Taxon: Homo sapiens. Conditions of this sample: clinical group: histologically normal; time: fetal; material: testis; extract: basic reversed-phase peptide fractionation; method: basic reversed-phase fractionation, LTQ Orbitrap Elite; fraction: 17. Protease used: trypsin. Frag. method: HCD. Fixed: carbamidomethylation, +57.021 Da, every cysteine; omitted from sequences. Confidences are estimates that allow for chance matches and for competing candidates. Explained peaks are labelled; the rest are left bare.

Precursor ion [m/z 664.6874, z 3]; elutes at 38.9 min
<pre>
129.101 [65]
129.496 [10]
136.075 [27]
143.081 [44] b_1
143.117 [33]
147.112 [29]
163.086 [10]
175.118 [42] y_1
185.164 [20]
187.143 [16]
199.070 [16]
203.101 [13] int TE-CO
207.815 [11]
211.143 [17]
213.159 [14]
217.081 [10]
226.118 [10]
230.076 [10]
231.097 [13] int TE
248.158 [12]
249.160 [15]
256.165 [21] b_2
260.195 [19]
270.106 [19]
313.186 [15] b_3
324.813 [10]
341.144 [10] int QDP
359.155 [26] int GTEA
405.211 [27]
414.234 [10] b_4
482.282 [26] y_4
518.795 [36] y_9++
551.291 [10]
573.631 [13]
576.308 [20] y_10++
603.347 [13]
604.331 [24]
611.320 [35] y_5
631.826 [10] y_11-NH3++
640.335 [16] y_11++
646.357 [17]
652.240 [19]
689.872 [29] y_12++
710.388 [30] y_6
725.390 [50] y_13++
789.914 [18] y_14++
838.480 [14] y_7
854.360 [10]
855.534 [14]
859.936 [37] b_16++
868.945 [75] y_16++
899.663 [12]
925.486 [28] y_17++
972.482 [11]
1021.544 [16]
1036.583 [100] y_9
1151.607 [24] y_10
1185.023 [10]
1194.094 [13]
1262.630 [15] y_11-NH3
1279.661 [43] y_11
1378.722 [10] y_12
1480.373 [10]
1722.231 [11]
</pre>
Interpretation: [Carbamyl]-VLGTEAVQDPTKVEAHVR
Posterior probability: 0.99
Mods: carbamylation on the N-terminus
Elemental formula: C85H142N26O29
Monoisotopic mass: 1991.0436 Da
Mass error: -1.6 ppm
Bonds covered: 15 of 17
Source protein: U4/U6 small nuclear ribonucleoprotein Prp3 (PRPF3, O43395)
Protein's organism: Homo sapiens